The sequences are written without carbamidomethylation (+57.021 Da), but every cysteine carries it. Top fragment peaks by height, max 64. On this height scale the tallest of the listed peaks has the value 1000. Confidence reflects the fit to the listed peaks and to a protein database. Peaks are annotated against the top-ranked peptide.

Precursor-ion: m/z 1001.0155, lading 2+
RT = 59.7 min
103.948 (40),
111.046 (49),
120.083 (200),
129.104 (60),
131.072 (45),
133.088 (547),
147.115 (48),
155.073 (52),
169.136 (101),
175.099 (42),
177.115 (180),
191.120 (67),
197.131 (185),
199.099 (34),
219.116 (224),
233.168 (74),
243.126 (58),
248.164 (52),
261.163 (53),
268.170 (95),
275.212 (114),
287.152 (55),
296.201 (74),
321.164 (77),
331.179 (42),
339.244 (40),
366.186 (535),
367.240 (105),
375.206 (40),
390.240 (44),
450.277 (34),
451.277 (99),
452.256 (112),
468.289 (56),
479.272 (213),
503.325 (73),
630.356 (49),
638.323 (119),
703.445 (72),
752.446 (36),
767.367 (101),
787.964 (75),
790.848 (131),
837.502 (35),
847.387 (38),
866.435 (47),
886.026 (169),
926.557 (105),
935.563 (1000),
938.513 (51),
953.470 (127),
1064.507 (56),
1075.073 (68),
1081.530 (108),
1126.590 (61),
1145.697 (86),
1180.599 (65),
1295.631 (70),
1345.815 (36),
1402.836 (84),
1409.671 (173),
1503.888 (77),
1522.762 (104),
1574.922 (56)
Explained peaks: 147.115 (y1); 248.164 (y2); 452.256 (y4); 638.323 (y6); 767.367 (y7); 866.435 (y8); 953.470 (y9); 1081.530 (y10); 1180.599 (y11); 1295.631 (y12); 1409.671 (y13); 1522.762 (y14); 219.116 (b2); 366.186 (b3); 479.272 (b4); 129.104 (y1-H2O); 1064.507 (y10-NH3); 191.120 (a2); 451.277 (a4); 120.083 (immonium F)
Best match: AFFIINDVQSVEGEGFTK (confidence 99%)
Formula: C92H137N21O29; Intensity explained: 36%; Backbone bonds with an ion: 14 of 17; Protein match: YitT family protein (CKN69_12715, A0A2R8A271); Residues: 259-276; Taxon: Carnobacterium divergens; Measured neutral mass: 2000.016 Da

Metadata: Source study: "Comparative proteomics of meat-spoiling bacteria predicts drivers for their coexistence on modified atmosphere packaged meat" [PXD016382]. Experimental condition: material: bacterial cells; medium: meat simulation medium; time: exponential growth phase. Digestion protease: trypsin. For these measurements the instrument was Q Exactive HF-X and fragmentation was done by HCD.